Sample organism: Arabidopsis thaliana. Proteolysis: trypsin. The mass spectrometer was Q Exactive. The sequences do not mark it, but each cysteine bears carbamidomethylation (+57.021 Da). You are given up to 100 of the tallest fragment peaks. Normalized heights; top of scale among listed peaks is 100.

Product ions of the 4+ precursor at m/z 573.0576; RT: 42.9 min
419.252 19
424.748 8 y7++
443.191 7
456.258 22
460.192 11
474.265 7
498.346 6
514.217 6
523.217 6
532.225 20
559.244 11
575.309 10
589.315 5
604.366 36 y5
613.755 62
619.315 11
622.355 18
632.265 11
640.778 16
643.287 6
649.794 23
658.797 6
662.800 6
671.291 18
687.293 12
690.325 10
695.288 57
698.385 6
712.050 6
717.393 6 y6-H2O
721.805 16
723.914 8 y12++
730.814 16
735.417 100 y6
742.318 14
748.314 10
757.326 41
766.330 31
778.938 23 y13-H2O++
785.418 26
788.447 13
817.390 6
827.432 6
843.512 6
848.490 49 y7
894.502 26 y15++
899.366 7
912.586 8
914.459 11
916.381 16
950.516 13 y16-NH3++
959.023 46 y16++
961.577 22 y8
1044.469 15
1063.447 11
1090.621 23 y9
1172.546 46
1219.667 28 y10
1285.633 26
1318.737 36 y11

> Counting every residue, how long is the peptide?
Peptide length = 20 residues.

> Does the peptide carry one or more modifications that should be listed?
No, nothing to report.

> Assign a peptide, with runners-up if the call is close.
GVSEENVQKVEELIMDTLKK (high)

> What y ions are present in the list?
y5, y6, y7, y8, y9, y10, y11, y12, y15 and y16.